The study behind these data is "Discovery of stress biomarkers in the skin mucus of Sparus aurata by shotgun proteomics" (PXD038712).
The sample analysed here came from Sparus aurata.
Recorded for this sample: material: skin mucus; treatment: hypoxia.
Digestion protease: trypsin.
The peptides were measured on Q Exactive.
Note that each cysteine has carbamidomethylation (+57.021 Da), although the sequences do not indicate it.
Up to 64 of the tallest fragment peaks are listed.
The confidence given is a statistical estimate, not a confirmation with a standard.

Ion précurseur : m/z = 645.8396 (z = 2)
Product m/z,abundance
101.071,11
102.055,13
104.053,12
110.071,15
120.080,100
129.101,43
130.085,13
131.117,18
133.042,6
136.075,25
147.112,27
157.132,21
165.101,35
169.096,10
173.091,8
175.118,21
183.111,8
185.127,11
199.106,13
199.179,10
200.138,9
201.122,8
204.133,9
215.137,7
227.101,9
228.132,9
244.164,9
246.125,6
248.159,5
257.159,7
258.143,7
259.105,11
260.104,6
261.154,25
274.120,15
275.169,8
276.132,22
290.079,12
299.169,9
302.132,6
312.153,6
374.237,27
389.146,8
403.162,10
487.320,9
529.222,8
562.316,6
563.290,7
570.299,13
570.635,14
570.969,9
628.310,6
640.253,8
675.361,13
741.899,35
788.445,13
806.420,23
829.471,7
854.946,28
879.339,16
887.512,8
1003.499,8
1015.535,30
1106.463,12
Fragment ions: {"120.080": "imm F", "129.101": "y1-H2O", "1015.535": "y10", "147.112": "y1", "374.237": "y4", "261.154": "y3", "276.132": "b2", "102.055": "imm E", "130.085": "y1-NH3", "101.071": "imm Q", "259.105": "b2-NH3", "487.320": "y5", "204.133": "y2", "228.132": "internal IGG", "563.290": "y11-H2O^2+", "829.471": "y8"}
Sequence: FQGEENVIIGGK (high, 99%)
Formula: C57H91N15O19
Bond coverage: 7 of 11
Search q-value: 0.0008
Protein: Kinesin-like protein (KIF5B, A0A671WMP3)
Protein positions: 33-44
Species: Sparus aurata